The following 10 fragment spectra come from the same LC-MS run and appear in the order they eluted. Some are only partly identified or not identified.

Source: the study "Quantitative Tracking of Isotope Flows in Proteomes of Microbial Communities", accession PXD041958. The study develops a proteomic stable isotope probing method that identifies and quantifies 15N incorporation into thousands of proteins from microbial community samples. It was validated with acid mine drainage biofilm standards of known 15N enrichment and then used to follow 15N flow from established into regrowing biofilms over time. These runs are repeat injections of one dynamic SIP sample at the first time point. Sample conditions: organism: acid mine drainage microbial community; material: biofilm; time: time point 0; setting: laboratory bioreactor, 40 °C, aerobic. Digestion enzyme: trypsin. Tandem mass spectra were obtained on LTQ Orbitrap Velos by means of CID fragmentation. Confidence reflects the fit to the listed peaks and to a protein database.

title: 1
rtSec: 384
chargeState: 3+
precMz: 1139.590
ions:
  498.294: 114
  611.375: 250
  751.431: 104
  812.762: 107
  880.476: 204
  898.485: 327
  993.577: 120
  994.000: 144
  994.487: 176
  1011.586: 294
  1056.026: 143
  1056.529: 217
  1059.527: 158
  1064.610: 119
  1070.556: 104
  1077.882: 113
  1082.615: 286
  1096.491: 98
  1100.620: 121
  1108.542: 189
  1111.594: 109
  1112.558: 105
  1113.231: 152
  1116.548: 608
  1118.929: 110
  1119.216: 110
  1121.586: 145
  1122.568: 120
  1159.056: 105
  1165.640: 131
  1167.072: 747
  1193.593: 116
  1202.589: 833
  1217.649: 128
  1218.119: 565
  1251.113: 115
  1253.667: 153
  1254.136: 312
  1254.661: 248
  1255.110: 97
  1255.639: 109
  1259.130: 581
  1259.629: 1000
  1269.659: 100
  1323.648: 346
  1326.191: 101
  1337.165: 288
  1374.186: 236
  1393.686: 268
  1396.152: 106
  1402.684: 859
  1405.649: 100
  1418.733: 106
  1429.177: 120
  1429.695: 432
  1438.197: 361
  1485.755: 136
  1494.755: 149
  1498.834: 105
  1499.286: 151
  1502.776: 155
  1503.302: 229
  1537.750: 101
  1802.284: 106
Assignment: no peptide assigned
Measured neutral mass: 3415.748 Da

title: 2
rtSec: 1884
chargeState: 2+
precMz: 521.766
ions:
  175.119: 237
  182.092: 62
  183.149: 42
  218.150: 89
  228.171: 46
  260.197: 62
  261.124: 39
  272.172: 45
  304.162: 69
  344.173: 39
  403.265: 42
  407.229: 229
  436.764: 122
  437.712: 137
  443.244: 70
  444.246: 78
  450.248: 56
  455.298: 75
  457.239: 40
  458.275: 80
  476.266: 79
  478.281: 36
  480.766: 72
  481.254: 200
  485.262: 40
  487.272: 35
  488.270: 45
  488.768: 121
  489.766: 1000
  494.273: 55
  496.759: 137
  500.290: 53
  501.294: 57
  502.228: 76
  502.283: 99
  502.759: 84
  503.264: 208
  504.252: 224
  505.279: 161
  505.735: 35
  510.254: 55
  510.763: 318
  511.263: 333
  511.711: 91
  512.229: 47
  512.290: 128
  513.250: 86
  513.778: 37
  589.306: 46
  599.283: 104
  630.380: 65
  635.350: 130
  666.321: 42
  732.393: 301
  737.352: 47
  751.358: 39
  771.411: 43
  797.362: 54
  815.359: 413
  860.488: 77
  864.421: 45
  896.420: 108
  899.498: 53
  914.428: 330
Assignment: KVSEM(+15.99)GTFK
Chance of being right: 50%
Measured neutral mass: 1041.517 Da
Labelled peaks: 228.171 [b2] | 444.246 [b4] | 489.766 [precursor-CH4SO++] | 513.250 [precursor-NH3++] | 599.283 [y5] | 751.358 [y7-CH4SO] | 815.359 [y7] | 896.420 [b8] | 914.428 [y8]

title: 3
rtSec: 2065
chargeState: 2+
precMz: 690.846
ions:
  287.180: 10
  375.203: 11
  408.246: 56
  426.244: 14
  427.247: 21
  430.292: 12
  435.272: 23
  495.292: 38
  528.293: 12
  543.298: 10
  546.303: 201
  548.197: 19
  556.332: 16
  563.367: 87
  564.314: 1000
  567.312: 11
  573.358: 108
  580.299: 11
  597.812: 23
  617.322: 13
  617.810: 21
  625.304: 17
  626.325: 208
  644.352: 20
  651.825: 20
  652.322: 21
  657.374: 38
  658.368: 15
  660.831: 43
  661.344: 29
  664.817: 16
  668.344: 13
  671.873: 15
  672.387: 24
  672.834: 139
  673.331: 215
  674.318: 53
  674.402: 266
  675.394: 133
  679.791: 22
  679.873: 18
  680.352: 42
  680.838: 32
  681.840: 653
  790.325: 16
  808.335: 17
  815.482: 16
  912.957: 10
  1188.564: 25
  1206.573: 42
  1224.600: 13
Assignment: none found
Measured neutral mass: 1379.677 Da

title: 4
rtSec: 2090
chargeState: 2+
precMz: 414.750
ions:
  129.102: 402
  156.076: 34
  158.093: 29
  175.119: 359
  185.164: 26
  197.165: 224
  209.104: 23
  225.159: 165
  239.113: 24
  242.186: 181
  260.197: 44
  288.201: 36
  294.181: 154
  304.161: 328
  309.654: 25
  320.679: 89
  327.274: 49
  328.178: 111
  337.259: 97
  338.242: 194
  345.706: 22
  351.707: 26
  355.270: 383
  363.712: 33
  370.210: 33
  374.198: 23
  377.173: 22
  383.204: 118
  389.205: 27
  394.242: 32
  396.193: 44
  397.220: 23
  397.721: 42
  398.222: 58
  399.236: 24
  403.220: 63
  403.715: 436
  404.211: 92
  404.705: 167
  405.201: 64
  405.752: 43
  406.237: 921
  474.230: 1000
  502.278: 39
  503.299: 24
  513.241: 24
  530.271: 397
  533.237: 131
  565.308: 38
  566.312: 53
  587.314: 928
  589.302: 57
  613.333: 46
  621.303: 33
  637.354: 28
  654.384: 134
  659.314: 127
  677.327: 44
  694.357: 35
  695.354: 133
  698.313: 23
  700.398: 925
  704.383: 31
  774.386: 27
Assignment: KIIPSDR
Chance of being right: 85%
Bonds covered: 4 of 6 | Measured neutral mass: 827.485 Da | Order not shown by the fragments: P4-D6
Labelled peaks: 158.093 [y1-NH3] | 175.119 [y1] | 225.159 [b2-NH3] | 242.186 [b2] | 327.274 [a3] | 337.259 [b3-H2O] | 338.242 [b3-NH3] | 355.270 [b3] | 406.237 [precursor-NH3++] | 474.230 [y4] | 587.314 [y5] | 637.354 [b6-NH3] | 654.384 [b6] | 700.398 [y6]

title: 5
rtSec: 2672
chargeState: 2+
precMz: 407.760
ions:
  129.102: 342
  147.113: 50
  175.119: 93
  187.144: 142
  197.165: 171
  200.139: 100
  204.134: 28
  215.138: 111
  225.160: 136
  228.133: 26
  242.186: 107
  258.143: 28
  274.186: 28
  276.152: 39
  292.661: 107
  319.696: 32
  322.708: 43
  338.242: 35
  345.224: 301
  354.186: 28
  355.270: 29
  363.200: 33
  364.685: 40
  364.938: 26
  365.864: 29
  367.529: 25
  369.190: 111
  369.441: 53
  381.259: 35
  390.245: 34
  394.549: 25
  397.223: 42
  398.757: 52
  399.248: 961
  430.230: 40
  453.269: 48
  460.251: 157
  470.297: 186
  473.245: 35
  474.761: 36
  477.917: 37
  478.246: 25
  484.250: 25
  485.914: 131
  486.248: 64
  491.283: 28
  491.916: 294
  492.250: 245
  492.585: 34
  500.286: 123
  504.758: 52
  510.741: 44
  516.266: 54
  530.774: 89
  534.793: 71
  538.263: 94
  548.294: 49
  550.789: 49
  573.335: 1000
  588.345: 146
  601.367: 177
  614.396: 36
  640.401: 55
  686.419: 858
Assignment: KILDAVR
Chance of being right: 85%
Other contenders: KLLDGIR (10%)
Different peptides fit this precursor.
Bonds covered: 6 of 6 | Measured neutral mass: 813.505 Da | Order not shown by the fragments: none
Labelled peaks (top candidate): 175.119 [y1] | 225.160 [b2-NH3] | 242.186 [b2] | 274.186 [y2] | 338.242 [b3-NH3] | 345.224 [y3] | 355.270 [b3] | 398.757 [precursor-H2O++] | 399.248 [precursor-NH3++] | 453.269 [b4-NH3] | 460.251 [y4] | 470.297 [b4] | 573.335 [y5] | 640.401 [b6] | 686.419 [y6]

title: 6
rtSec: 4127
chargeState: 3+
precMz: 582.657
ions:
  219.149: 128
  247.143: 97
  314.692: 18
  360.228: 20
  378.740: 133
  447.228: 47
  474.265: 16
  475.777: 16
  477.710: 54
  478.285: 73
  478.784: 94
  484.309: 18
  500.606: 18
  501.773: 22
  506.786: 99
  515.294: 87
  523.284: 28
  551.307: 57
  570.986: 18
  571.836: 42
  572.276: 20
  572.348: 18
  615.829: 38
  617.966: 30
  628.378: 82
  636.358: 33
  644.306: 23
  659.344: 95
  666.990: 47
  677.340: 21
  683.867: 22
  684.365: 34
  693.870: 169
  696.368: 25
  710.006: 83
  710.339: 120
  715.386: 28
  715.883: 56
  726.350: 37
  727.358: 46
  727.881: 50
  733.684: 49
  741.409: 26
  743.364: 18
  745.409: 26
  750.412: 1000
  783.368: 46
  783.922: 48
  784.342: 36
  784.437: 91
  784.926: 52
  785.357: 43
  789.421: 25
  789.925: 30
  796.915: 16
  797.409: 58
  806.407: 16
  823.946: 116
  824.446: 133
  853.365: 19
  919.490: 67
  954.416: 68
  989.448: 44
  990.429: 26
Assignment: VFLDEVVAEANRKQK
Chance of being right: 85%
Bonds covered: 5 of 14 | Measured neutral mass: 1744.949 Da | Order not shown by the fragments: V6-K15
Labelled peaks: 219.149 [a2] | 247.143 [b2] | 360.228 [b3] | 571.836 [y10++] | 636.358 [y11++] | 693.870 [y12++] | 727.881 [b13-NH3++] | 741.409 [y13-H2O++] | 750.412 [y13++] | 823.946 [y14++] | 824.446 [y14++ isotope]

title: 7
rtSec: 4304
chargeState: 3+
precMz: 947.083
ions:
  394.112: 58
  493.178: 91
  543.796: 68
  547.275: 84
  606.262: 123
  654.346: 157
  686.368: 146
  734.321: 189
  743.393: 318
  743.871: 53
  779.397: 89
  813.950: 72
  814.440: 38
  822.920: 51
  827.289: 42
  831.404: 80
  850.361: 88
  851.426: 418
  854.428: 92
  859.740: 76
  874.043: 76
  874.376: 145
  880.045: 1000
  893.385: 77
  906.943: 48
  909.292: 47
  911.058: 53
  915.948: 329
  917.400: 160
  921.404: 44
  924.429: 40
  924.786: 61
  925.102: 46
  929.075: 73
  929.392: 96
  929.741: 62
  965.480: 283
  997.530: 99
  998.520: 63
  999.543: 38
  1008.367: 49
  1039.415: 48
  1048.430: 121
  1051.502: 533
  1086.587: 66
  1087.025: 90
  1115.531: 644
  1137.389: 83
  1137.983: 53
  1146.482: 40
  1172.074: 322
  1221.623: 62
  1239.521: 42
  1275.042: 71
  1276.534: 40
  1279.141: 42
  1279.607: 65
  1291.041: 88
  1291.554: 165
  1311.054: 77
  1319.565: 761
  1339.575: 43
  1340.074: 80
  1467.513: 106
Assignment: none found
Measured neutral mass: 2838.227 Da

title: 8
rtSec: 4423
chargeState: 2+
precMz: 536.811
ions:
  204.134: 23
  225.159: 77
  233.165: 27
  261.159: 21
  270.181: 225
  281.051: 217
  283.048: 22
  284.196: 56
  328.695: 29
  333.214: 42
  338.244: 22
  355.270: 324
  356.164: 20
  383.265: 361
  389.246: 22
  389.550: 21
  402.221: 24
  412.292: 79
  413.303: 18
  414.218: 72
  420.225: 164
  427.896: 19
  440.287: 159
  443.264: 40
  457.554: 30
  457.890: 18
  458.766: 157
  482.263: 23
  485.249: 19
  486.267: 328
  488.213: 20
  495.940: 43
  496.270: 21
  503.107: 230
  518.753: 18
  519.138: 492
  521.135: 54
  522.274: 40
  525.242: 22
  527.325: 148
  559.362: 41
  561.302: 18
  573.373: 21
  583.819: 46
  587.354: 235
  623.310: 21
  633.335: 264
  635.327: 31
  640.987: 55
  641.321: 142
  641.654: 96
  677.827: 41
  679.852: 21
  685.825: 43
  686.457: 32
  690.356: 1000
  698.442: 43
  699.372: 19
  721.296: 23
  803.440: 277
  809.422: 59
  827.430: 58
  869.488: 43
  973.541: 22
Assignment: VGLLGFPNAGK
Chance of being right: 95%
Bonds covered: 7 of 10 | Measured neutral mass: 1071.607 Da | Order not shown by the fragments: P7-A9, G10-K11
Labelled peaks: 204.134 [y2] | 270.181 [b3] | 284.196 [int GLL] | 355.270 [a4] | 383.265 [b4] | 402.221 [y8++] | 412.292 [a5] | 440.287 [b5] | 458.766 [y9++] | 486.267 [y5] | 559.362 [a6] | 587.354 [b6] | 633.335 [y6] | 690.356 [y7] | 803.440 [y8] | 869.488 [b9] | 973.541 [y10]

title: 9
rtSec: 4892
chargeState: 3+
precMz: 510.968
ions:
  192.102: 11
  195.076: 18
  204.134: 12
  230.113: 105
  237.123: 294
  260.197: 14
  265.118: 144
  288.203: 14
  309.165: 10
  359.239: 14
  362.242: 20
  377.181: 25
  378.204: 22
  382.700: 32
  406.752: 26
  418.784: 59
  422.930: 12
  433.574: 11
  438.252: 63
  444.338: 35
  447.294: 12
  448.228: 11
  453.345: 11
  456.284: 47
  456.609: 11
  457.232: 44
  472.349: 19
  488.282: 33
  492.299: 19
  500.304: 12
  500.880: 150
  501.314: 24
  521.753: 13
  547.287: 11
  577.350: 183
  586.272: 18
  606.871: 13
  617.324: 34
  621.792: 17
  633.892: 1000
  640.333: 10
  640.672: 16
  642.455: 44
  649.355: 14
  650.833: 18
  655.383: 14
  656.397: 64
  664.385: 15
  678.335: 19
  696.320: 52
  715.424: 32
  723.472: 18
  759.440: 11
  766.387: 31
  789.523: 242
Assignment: no confident match
Measured neutral mass: 1529.882 Da

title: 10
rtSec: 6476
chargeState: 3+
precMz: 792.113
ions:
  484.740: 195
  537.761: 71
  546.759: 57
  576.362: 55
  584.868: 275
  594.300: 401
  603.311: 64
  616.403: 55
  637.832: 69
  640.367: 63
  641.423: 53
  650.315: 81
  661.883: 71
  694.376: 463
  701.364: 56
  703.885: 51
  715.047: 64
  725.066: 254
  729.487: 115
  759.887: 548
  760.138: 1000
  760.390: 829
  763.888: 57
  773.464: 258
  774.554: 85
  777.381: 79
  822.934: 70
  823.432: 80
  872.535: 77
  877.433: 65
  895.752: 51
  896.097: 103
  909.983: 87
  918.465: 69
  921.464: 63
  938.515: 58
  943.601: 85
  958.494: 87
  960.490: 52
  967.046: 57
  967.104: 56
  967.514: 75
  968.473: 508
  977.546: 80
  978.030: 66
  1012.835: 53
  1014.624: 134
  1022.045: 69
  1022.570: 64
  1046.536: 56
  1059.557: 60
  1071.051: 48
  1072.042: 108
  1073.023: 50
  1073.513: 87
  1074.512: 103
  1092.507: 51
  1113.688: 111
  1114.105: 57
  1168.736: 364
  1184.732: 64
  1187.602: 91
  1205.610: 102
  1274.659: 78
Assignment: not identified
Measured neutral mass: 2373.317 Da